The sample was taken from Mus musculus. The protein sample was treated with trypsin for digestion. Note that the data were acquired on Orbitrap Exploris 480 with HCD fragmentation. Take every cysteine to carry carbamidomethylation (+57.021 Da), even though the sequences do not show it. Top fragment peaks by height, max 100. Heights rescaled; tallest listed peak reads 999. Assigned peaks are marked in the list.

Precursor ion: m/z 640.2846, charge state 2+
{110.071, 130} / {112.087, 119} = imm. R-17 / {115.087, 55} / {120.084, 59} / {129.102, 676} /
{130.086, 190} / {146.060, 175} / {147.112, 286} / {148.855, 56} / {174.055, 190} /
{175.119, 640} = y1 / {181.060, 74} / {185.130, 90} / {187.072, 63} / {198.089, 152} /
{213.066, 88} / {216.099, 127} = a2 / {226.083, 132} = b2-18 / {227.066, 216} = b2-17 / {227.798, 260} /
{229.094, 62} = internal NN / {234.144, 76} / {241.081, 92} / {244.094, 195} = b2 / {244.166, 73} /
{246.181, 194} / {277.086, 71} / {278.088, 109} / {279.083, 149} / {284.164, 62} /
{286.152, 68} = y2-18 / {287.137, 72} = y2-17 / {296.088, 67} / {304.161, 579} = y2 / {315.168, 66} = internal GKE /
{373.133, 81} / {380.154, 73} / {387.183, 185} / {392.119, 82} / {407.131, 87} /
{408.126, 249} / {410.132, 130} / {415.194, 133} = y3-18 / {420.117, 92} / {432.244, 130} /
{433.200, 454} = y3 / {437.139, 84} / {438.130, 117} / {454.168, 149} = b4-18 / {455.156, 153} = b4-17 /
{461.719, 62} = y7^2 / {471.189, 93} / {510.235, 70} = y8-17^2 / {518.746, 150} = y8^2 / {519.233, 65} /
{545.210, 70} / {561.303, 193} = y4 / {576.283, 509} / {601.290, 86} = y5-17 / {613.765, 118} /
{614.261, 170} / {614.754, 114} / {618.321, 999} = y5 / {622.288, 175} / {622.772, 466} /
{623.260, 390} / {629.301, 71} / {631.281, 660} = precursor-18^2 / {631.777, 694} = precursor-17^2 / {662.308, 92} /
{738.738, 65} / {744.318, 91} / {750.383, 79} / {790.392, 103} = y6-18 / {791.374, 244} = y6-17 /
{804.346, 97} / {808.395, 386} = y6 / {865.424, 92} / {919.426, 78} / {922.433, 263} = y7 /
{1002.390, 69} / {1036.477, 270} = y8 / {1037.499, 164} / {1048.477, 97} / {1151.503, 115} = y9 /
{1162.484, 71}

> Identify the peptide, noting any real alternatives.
{"QDNNW(kyn)GKEER": 0.90}

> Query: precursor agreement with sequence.
theoretical_mz=640.2867; error=-3.3 ppm.